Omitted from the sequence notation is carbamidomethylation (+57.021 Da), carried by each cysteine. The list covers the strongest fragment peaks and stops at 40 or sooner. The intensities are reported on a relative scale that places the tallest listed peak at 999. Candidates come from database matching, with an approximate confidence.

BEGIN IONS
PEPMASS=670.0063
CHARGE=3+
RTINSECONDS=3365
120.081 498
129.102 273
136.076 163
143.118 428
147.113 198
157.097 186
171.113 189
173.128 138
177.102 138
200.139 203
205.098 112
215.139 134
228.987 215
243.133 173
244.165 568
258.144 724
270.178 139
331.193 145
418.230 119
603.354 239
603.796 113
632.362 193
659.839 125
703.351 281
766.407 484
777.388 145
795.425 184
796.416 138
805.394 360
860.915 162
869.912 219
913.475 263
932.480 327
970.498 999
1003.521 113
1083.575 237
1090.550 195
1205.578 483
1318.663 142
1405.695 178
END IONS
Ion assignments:
147.113 y1
244.165 y2
418.230 y4
632.362 y6
795.425 y7
932.480 y8
1003.521 y9
1090.550 y10
1205.578 y11
1318.663 y12
659.839 y12^2
1405.695 y13
703.351 y13^2
805.394 y15^2
869.912 y16^2
157.097 b2
270.178 b3
860.915 y16-18^2
129.102 a2
143.118 GI-28 internal
171.113 GI internal
177.102 GF-28 internal
205.098 GF internal
215.139 TL internal
243.133 IE internal
120.081 Imm-F
136.076 Imm-Y
Top candidate: VGIEGFSIDSAHYTLSSPK
Confidence in the match: 99%
Could also be: nothing close
Formula: C90H138N22O30 | Monoisotopic mass: 2006.9949 Da | Explained intensity: 61% | Bond coverage: 14 of 18 | Neutral mass: 2006.997 Da

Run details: Sample conditions: organism: Metallosphaera javensis and Candidatus Micrarchaeota ARM-1; material: whole cells; treatment: co-culture with symbiont ARM-1. For digestion, trypsin was used. Peptides were fragmented with HCD and the spectra were recorded on Orbitrap Exploris 480.